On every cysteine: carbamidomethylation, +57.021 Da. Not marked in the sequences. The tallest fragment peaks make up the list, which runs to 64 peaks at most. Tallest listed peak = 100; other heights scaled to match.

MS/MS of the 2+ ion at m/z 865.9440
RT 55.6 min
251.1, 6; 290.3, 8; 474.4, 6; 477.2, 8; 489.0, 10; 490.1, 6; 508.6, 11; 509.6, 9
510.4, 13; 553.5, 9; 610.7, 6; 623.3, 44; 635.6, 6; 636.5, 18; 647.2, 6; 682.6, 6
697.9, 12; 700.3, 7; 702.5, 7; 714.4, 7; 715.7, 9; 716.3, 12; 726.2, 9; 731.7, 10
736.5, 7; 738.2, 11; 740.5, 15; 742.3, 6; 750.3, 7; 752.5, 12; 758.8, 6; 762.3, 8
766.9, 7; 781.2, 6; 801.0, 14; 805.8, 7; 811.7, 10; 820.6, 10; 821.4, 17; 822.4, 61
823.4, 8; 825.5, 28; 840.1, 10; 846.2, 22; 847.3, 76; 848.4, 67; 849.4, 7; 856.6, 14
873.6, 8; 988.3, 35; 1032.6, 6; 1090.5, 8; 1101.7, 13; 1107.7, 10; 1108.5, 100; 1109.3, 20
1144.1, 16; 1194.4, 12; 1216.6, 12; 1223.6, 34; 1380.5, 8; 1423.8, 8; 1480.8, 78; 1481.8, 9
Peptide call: HIGSIDPTCNVADVVK(+6.02)
Confidence in the match: 0.99
Runners-up: none
PTMs: a heavy SILAC label on K16
Molecular formula: C67[13C]6H121N21O25S
Mass error: -1.7 ppm
Share of listed intensity explained: 35%
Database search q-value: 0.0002
Source protein: [Pyruvate dehydrogenase (acetyl-transferring)] kinase isozyme 3, mitochondrial (Pdk3, Q922H2)
Organism: Mus musculus
Precursor neutral mass: 1729.873 Da
Fragment matches:
251.1, 6 "b2"; 290.3, 8 "?"; 474.4, 6 "?"; 477.2, 8 "?"; 489.0, 10 "?"; 490.1, 6 "?"; 508.6, 11 "?"; 509.6, 9 "?"
510.4, 13 "?"; 553.5, 9 "?"; 610.7, 6 "?"; 623.3, 44 "b6"; 635.6, 6 "?"; 636.5, 18 "y6"; 647.2, 6 "?"; 682.6, 6 "?"
697.9, 12 "?"; 700.3, 7 "?"; 702.5, 7 "b7-H2O"; 714.4, 7 "?"; 715.7, 9 "?"; 716.3, 12 "?"; 726.2, 9 "?"; 731.7, 10 "?"
736.5, 7 "?"; 738.2, 11 "?"; 740.5, 15 "b14^2"; 742.3, 6 "?"; 750.3, 7 "y7"; 752.5, 12 "?"; 758.8, 6 "?"; 762.3, 8 "?"
766.9, 7 "?"; 781.2, 6 "?"; 801.0, 14 "?"; 805.8, 7 "?"; 811.7, 10 "?"; 820.6, 10 "?"; 821.4, 17 "b8"; 822.4, 61 "?"
823.4, 8 "?"; 825.5, 28 "?"; 840.1, 10 "?"; 846.2, 22 "?"; 847.3, 76 "?"; 848.4, 67 "?"; 849.4, 7 "?"; 856.6, 14 "?"
873.6, 8 "?"; 988.3, 35 "?"; 1032.6, 6 "?"; 1090.5, 8 "y10-H2O"; 1101.7, 13 "?"; 1107.7, 10 "?"; 1108.5, 100 "y10"; 1109.3, 20 "?"
1144.1, 16 "?"; 1194.4, 12 "b11"; 1216.6, 12 "?"; 1223.6, 34 "y11"; 1380.5, 8 "b13"; 1423.8, 8 "y13"; 1480.8, 78 "y14"; 1481.8, 9 "y14 iso1"

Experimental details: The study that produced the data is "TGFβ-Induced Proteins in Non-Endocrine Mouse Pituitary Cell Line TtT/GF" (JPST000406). The sample derives from Mus musculus. The study asks which proteins are induced by TGFβ in the mouse pituitary cell line TtT/GF, which has folliculostellate and pericyte-like properties. SILAC was used: vehicle-treated cells in light medium were mixed with heavy-labelled cells treated with TGFβ or with the TGFβ receptor I inhibitor SB431542, in three experiments, with fractionated samples measured twice. Sample conditions: strain: TtT/GF; material: cultured cells; silac mix: vehicle (light) and TGFβ (heavy); fraction: fraction 6. Proteolytic enzyme: trypsin. Instrument | LTQ Orbitrap. MS2 resolution: low (0.5 m/z tolerance).